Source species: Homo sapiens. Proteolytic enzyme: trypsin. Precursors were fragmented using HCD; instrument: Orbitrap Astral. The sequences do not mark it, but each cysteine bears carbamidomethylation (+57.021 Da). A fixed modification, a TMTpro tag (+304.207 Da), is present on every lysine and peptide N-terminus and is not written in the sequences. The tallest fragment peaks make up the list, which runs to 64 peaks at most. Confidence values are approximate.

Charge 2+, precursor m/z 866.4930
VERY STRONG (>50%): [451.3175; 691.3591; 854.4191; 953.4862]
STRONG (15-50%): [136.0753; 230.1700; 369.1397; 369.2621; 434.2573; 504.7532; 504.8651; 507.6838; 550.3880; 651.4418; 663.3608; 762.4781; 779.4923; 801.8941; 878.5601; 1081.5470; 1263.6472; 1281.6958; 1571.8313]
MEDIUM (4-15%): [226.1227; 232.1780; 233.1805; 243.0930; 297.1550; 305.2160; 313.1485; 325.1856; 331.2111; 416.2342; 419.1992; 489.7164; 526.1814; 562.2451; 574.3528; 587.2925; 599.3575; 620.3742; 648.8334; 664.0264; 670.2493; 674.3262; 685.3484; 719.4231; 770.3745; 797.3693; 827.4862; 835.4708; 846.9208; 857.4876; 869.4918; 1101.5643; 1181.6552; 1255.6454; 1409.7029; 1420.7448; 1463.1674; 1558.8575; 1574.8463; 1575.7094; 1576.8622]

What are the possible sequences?
EQEYVQTVK
Est. probability: 0.99

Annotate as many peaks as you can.
- y1, 451.3175
- y2, 550.3880
- y3, 651.4418
- y4, 779.4923
- y5, 878.5601
- b1, 434.2573
- b3, 691.3591
- b4, 854.4191
- b5, 953.4862
- b6, 1081.5470
- y8-NH3, 1281.6958
- b3-NH3, 674.3262
- b8-H2O, 1263.6472
- a3, 663.3608
- precursor-H2O++, 857.4876
- imm(Y), 136.0753
- whole tag, 305.2160

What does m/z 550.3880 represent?
The m/z 550.3880 peak is y2, meaning the last 2 residues (VK), charge 1+.

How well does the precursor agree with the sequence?
From the calculated m/z, 866.4923, an error of +0.8 ppm follows.